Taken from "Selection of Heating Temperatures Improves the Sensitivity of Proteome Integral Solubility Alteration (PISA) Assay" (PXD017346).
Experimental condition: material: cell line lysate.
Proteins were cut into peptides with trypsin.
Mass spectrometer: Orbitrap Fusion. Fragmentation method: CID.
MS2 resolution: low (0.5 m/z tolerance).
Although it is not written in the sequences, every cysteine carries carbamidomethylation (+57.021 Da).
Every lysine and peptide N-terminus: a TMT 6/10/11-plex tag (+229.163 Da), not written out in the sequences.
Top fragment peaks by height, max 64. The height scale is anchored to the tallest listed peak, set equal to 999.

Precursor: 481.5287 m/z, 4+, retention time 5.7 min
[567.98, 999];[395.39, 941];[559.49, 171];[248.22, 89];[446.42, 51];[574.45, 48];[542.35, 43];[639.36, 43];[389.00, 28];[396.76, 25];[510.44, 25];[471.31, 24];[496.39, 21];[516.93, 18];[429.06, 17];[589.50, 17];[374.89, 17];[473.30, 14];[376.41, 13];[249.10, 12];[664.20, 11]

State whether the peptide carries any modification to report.
No, none to report.

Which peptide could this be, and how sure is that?
SDKNQQGFSPK, probability 90%

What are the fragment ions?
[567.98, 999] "y8 2+";[395.39, 941] "b3 2+";[559.49, 171] "?";[248.22, 89] "?";[446.42, 51] "?";[574.45, 48] "?";[542.35, 43] "y3-H2O";[639.36, 43] "?";[389.00, 28] "?";[396.76, 25] "?";[510.44, 25] "?";[471.31, 24] "?";[496.39, 21] "?";[516.93, 18] "?";[429.06, 17] "?";[589.50, 17] "?";[374.89, 17] "?";[473.30, 14] "?";[376.41, 13] "?";[249.10, 12] "?";[664.20, 11] "?"

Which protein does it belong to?
Kinesin-like protein KIF15 (KIF15, Q9NS87), residues 560 to 570.

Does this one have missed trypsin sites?
1 in total, after K3.

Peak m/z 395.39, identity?
mz=395.39; ion=b3 2+; description=the first 3 residues (SDK), charge 2+

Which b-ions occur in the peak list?
b3.